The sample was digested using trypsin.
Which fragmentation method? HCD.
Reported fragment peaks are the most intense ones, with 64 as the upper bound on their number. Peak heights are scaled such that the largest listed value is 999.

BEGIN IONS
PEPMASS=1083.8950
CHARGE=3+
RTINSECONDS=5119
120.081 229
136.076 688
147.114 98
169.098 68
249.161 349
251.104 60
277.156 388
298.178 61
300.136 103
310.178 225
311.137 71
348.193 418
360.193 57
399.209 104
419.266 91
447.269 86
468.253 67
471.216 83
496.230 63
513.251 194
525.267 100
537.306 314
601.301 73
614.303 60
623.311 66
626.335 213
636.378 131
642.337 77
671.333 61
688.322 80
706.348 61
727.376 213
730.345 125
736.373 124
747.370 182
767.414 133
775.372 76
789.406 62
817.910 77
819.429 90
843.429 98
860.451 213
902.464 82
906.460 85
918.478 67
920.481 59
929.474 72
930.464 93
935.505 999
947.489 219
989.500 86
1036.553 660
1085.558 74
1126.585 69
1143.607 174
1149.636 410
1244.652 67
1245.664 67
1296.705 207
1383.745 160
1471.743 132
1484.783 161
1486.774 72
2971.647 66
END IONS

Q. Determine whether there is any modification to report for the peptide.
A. No modifications to list.

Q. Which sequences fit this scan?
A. YIAVGNEISPVTGTSYLTSFLTPAMVNIYK
Posterior probability: 99%

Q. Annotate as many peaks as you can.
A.
| m/z | ion |
|---|---|
| 120.081 | immonium F |
| 136.076 | immonium Y |
| 147.114 | y1 |
| 169.098 | internal-PA |
| 249.161 | a2 |
| 251.104 | internal-SY |
| 277.156 | b2 |
| 298.178 | internal-ISP |
| 300.136 | internal-PAM |
| 310.178 | y2 |
| 348.193 | b3 |
| 399.209 | internal-PAMV |
| 468.253 | y8^2 |
| 513.251 | internal-PAMVN |
| 537.306 | y4 |
| 601.301 | b6-NH3 |
| 626.335 | internal-PAMVNI |
| 636.378 | y5 |
| 730.345 | b7-NH3 |
| 747.370 | b7 |
| 767.414 | y6 |
| 843.429 | b8-NH3 |
| 860.451 | b8 |
| 918.478 | y8-NH3 |
| 929.474 | b9-H2O |
| 930.464 | b9-NH3 |
| 935.505 | y8 |
| 947.489 | b9 |
| 1036.553 | y9 |
| 1126.585 | b11-NH3 |
| 1143.607 | b11 |
| 1149.636 | y10 |
| 1244.652 | b12 |
| 1245.664 | b12 iso1 |
| 1296.705 | y11 |
| 1383.745 | y12 |
| 1471.743 | b15-H2O |
| 1484.783 | y13 |

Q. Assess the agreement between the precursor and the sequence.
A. We calculate m/z 1083.8966, so the error is -1.5 ppm.

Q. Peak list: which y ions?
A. y1, y2, y4, y5, y6, y8, y9, y10, y11, y12 and y13.

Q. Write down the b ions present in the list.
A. b2, b3, b7, b8, b9, b11 and b12.

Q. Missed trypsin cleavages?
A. The peptide contains none.